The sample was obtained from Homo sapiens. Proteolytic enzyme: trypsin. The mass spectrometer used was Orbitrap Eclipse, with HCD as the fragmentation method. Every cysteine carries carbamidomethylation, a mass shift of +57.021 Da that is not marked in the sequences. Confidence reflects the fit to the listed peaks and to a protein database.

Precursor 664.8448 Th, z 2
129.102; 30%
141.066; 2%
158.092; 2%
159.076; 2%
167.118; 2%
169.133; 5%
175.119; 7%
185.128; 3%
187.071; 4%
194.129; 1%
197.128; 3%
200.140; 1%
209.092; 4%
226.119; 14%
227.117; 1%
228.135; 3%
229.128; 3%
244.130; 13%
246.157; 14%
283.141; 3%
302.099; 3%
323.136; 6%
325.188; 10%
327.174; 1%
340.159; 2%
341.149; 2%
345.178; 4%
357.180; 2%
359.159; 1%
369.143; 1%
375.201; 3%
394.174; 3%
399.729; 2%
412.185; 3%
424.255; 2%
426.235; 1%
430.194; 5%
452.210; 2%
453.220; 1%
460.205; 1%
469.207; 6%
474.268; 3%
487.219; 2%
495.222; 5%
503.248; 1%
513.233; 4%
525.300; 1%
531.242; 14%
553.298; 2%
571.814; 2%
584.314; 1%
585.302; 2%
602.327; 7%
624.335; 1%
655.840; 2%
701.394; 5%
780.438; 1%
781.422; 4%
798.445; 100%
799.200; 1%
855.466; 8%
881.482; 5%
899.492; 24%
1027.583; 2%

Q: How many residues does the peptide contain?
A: 13 residues.

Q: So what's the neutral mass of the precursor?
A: The neutral mass is 1327.675 Da, from (m/z − 1.00728) × 2.

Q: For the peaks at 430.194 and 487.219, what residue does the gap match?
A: The gap comes to 57.025. The residue that fits is glycine (G), residue mass 57.021.

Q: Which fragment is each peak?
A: 175.119 [y1 +R]; 246.157 [y2 +A]; 899.492 [y8]; 159.076 [b2 +SA]; 359.159 [b4 +AE]; 430.194 [b5 +A]; 487.219 [b6 +G]; 158.092 [y1-17]; 229.128 [y2-17]; 141.066 [b2-18]; 341.149 [b4-18]; 412.185 [b5-18]; 469.207 [b6-18]; 655.840 [parent-18^2+]

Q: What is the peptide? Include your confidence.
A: SAAEAGGVFHRAR [confident]